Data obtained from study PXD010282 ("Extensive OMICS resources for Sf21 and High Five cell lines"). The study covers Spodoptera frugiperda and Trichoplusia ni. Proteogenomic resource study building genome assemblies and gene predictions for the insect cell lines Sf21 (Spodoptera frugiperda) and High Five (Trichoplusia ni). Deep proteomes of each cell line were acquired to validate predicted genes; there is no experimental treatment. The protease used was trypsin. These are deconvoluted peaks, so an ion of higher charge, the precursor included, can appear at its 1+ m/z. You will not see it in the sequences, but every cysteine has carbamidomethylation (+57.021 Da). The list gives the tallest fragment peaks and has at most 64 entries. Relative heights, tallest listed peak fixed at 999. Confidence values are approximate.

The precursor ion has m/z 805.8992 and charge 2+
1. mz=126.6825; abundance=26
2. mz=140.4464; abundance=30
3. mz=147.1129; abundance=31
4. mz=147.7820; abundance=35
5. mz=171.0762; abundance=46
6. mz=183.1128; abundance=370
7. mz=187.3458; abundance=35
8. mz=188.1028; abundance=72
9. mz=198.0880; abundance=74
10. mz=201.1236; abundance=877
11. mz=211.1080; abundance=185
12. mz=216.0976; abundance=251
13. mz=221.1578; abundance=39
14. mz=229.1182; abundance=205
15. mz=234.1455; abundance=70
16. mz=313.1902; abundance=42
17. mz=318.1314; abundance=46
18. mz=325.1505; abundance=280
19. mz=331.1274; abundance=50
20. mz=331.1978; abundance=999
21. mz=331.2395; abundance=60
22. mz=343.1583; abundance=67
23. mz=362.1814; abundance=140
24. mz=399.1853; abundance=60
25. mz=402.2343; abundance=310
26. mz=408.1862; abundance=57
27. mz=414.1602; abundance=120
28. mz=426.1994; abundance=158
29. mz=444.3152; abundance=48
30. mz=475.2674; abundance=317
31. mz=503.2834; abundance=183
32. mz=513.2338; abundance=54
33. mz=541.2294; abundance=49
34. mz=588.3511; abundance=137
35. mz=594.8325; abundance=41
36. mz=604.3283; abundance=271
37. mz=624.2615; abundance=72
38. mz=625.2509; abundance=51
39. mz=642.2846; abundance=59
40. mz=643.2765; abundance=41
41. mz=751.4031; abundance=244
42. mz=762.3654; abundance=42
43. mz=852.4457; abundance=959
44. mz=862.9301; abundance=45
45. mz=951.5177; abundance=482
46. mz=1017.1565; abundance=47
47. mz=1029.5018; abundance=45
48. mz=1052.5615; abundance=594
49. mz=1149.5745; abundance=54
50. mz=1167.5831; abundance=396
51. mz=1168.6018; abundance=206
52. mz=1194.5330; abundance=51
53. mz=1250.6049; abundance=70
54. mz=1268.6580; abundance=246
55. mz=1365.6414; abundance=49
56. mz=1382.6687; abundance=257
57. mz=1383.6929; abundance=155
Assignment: EVNTDTVTFTTAPSK (confidence 99%)
Theoretical neutral mass: 1609.7835 Da; Precursor error: +0.2 ppm; Matched intensity: 76%; Organism: Trichoplusia ni; Observed mass: 1609.784 Da; Order not fixed by the main ion series: E1-V2
Peak annotations:
* 331.1978 = y3
* 852.4457 = y8
* 201.1236 = a2
* 1052.5615 = y10
* 951.5177 = y9
* 1167.5831 = y11
* 402.2343 = y4
* 325.1505 = b3-H2O
* 604.3283 = y6
* 1382.6687 = y13
* 216.0976 = NT internal
* 1268.6580 = y12
* 751.4031 = y7
* 229.1182 = b2
* 211.1080 = b2-H2O
* 503.2834 = y5
* 426.1994 = b4-H2O
* 198.0880 = NT-H2O internal
* 188.1028 = NT-CO internal
* 1250.6049 = y12-H2O
* 234.1455 = y2
* 343.1583 = b3
* 642.2846 = b6-H2O
* 1149.5745 = y11-H2O
* 331.1274 = NTD internal
* 541.2294 = b5-H2O
* 1365.6414 = y13-NH3
* 318.1314 = TDT internal
* 313.1902 = y3-H2O
* 147.1129 = y1